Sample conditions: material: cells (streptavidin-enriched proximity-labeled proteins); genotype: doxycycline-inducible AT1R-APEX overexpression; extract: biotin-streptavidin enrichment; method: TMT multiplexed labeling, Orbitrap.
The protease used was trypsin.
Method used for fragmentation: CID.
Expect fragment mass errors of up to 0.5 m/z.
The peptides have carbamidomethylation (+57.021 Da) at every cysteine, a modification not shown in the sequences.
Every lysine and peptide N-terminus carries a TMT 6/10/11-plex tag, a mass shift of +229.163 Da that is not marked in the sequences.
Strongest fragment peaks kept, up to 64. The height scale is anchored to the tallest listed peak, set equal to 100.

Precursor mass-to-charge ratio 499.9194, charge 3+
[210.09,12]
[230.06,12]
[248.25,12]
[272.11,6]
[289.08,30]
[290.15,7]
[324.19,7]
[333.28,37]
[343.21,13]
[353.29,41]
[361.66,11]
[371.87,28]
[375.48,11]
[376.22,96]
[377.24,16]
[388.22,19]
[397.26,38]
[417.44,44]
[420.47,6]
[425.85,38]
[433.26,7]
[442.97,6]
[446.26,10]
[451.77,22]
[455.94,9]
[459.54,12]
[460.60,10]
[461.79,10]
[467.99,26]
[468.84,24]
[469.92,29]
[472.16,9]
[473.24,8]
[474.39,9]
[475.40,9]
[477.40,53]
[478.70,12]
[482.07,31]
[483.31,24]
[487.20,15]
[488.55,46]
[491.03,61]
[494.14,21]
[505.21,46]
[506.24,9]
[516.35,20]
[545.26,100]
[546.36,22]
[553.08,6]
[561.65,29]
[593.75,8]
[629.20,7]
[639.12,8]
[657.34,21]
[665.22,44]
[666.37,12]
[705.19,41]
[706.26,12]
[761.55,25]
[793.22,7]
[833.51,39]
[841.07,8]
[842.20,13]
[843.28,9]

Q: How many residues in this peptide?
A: Residues: 8.

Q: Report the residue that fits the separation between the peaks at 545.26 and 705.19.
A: They sit 159.93 apart, and that matches cysteine (C) with carbamidomethylation (residue mass 160.03).

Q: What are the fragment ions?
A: y1+ +K 376.22, y2+ +E 505.21, y3+ +C 665.22, y3++ 333.28, y4+ +Q 793.22, y4++ 397.26, y5++ +C 477.40, b2+ +DT 446.26, b3+ +V 545.26, b4+ +C 705.19, b4++ 353.29, b5++ +Q 417.44, b7++ +CE 561.65, y2-H2O+ 487.20, precursor-H2O+++ 494.14, y1+ 13C 377.24, y2+ 13C 506.24, b3+ 13C 546.36, y3+ 13C 666.37, b4+ 13C 706.26

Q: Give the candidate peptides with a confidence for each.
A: DTVCQCEK
Certainty: 99%

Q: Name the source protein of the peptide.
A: Tumor necrosis factor receptor superfamily member 10D (TNFRSF10D, Q9UBN6), residues 136 to 143.

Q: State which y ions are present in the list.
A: y1, y2, y3, y4 and y5.

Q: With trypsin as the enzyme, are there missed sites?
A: No missed sites.